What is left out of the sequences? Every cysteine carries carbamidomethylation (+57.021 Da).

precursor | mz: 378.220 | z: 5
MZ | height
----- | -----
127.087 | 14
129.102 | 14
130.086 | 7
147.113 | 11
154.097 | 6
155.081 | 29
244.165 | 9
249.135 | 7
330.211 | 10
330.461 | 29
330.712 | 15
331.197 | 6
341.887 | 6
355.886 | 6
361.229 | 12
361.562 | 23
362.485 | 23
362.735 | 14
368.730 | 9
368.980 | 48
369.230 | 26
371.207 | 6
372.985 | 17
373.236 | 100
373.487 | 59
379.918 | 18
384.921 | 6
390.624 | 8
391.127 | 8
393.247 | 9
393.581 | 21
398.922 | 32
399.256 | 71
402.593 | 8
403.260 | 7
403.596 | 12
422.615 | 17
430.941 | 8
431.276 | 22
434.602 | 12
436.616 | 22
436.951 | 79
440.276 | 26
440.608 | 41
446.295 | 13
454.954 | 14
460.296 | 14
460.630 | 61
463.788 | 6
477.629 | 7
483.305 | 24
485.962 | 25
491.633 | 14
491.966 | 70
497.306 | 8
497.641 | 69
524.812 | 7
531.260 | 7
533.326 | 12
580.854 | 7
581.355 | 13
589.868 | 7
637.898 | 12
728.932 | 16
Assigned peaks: y_1-H2O 129.102, y_1-NH3 130.086, y_1 147.113, y_2 244.165, b_2-NH3 249.135, y_3 331.197
Proposed peptide: KHQLVDLVHHHLVSPK
Posterior probability: 0.60
Competing matches: something else (0.40)

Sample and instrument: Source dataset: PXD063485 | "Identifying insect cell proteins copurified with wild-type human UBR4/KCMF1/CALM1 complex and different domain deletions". Source species: Trichoplusia ni. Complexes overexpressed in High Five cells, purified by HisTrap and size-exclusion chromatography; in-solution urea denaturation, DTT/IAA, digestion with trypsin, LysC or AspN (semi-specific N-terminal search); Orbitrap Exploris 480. Sample conditions: strain: High Five cells; material: purified recombinant human UBR4/KCMF1/CALM1 complex with copurified insect proteins; extract: HisTrap affinity and size-exclusion purification. Digestion protease: trypsin. Fragmentation was carried out by HCD, with Orbitrap Exploris 480 as the instrument.